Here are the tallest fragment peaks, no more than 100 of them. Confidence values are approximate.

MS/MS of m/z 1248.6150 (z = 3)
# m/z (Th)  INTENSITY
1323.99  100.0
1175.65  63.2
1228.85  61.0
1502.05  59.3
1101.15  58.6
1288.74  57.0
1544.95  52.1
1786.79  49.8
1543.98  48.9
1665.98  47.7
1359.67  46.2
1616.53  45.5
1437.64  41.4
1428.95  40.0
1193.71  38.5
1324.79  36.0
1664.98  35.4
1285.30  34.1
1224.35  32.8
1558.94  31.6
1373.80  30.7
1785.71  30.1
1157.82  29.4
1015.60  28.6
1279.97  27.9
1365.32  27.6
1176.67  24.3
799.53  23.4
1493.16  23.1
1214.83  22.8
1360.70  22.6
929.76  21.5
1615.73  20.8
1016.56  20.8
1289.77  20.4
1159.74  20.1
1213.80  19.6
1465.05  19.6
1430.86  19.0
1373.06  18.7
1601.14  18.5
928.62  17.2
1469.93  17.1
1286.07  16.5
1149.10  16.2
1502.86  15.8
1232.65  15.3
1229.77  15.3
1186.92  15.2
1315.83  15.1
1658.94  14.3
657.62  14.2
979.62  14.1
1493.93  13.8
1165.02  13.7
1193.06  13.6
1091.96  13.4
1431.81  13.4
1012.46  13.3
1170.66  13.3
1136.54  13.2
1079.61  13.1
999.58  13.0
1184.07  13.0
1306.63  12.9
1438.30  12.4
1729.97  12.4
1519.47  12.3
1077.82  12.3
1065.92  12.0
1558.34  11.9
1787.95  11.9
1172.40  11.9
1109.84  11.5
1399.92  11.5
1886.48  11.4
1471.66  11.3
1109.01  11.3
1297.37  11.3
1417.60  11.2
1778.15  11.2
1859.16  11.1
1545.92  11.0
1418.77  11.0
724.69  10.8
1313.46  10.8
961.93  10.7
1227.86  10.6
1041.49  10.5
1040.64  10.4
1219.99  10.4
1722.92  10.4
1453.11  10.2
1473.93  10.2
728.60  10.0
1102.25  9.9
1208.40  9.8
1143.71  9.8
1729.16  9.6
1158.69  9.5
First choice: LADDVDLEQVAQETHGHVGADLAALC[Carbamidomethyl]SEAALQQIR (99%)
Calculated monoisotopic mass: 3742.8221 Da; Precursor error: +0.3 ppm; Matched intensity: 55%; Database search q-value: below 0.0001; Neutral mass: 3742.823 Da; Stretches of unproven order: L1-D3, D4-V5, A11-Q12, H17-V18
Identified fragments:
y25++: 1323.99
y10: 1175.65
b24++: 1228.85
y28++: 1502.05
b21++: 1101.15
y11: 1288.74
y17: 1786.79
y14: 1543.98
y12: 1359.67
y27++: 1437.64
b32++ or b15: 1664.98
b25++: 1285.30
y23++: 1224.35
b34++: 1785.71
b22++: 1157.82
y9: 1015.60
b26++: 1365.32
y10 13C: 1176.67
y7: 799.53
y12 13C: 1360.70
y30++: 1615.73
y9 13C: 1016.56
y11 13C: 1289.77
y22++: 1159.74
y13: 1430.86
b31++: 1601.14
y8: 928.62
y15: 1658.94
y5: 657.62
b18++: 979.62
b23++: 1193.06
y13 13C: 1431.81
y19++: 1012.46
b9: 999.58
y16: 1729.97
y30+++: 1077.82
y29++: 1558.34
y17 13C: 1787.95
y21++: 1109.01
y20++: 1040.64
y32++: 1722.92
y6: 728.60
b33++: 1729.16

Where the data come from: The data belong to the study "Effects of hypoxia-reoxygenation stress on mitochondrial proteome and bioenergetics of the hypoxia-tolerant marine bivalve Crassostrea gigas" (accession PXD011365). Taxon: Magallana gigas. The protein sample was treated with trypsin for digestion. Expect fragment mass errors of up to 0.5 m/z.